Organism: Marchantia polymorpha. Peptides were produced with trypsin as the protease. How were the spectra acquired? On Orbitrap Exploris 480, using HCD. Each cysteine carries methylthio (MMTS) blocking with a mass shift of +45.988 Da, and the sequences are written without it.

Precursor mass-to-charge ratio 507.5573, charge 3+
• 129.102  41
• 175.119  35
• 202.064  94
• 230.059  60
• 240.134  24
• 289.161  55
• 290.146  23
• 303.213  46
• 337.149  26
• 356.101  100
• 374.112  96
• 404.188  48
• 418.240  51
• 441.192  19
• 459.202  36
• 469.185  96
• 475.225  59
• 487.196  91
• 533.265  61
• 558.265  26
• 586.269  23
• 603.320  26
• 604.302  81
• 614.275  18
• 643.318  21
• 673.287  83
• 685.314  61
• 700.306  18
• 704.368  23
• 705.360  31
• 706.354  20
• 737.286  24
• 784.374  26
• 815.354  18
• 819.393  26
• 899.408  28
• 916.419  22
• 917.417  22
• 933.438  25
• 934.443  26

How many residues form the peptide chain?
Residues: 15.

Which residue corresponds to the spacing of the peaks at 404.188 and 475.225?
Taking the difference yields 71.037, in agreement with alanine (A), residue mass 71.037.

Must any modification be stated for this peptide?
The answer is yes: oxidation on M10.

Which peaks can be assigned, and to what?
175.119 = y1; 289.161 = y3; 404.188 = y4; 475.225 = y5; 737.286 = y7; 614.275 = b6; 685.314 = b7; 784.374 = b8; 899.408 = b9; 558.265 = y6-CH4SO; 673.287 = y7-CH4SO

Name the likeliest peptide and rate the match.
{"KGPDSEAVDM(ox)ADGGR": "near certain"}

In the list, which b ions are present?
b6, b7, b8 and b9.